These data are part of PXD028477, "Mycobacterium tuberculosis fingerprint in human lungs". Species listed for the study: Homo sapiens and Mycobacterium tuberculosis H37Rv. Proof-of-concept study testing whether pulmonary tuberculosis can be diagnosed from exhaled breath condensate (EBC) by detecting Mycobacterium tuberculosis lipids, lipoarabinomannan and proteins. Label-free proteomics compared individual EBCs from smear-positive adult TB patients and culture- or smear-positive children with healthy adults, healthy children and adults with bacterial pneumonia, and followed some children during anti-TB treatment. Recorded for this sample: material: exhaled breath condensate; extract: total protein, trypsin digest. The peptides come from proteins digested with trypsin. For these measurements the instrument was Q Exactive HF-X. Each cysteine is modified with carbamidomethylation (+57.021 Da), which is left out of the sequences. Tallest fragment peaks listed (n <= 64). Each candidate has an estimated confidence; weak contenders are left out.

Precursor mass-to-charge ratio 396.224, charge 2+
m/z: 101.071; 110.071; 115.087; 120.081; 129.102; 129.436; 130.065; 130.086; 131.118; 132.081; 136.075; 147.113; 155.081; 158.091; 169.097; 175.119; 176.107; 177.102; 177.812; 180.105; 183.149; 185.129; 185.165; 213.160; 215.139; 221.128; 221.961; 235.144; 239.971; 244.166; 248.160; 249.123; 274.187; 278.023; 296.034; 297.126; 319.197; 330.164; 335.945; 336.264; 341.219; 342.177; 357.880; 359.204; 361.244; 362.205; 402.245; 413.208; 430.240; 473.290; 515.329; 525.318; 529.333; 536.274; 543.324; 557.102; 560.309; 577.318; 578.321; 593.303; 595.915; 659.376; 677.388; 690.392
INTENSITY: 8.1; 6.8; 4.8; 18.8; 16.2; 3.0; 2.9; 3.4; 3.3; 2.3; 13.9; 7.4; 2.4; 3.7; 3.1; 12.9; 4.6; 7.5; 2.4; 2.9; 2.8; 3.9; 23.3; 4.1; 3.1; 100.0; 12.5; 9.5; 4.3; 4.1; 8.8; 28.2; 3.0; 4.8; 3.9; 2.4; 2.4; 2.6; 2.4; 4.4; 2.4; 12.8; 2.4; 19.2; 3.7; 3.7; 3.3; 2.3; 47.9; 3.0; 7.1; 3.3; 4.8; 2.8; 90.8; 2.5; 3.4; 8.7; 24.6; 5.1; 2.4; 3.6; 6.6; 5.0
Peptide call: TFIAPSR
ID confidence: high, 98%
PTMs: none
Formula: C36H58N10O10
Theoretical neutral mass: 790.4337 Da
Intensity explained: 56%
Backbone bonds with an ion: 5 of 6
From protein: Nudix hydrolase domain-containing protein (Rv3672c, I6XHX8)
Residues: 159-165
Protein's organism: Mycobacterium tuberculosis
Stretches of unproven order: P5-S6
Fragment assignments: 221.128 a(2) | 543.324 y(5) | 430.240 y(4) | 249.123 b(2) | 359.204 y(3) | 120.081 imm(F) | 175.119 y(1) | 342.177 y(3)-NH3 | 690.392 y(6) | 185.129 internal IA | 362.205 b(3) | 158.091 y(1)-NH3 | 525.318 y(5)-H2O | 169.097 internal AP